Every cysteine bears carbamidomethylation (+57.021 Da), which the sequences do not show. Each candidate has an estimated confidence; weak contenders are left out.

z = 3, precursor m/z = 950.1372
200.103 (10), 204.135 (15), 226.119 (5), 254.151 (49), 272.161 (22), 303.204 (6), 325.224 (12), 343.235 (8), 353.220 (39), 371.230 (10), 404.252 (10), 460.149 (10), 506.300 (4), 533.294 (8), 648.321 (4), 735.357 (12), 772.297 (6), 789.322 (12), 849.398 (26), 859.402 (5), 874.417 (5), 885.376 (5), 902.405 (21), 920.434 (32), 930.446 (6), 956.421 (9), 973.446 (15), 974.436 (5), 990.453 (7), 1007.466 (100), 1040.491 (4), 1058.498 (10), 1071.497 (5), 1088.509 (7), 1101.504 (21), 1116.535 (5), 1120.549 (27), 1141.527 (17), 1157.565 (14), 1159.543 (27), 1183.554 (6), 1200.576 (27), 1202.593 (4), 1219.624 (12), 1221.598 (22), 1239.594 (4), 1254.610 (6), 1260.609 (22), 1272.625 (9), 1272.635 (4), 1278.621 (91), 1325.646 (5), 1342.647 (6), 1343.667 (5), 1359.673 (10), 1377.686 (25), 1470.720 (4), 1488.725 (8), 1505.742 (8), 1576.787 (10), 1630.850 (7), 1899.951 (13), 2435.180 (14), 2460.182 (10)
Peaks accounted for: none made
First choice: no confident match

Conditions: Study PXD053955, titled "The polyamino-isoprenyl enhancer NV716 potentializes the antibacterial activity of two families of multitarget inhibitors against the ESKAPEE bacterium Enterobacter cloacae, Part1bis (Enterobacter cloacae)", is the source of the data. Sample source (organism): Enterobacter cloacae. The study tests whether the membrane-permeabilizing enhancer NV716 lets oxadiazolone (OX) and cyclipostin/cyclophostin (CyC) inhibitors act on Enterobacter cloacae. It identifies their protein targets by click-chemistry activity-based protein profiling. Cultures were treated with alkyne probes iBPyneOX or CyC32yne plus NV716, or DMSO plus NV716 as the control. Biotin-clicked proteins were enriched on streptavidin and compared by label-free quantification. Sample details: strain: ATCC 23355; material: cell lysate; extract: streptavidin enrichment of click-labelled proteins. Enzyme used for proteolysis: trypsin. Measured on Q Exactive Plus. Fragments with a clear isotope pattern were recalculated as singly charged ions.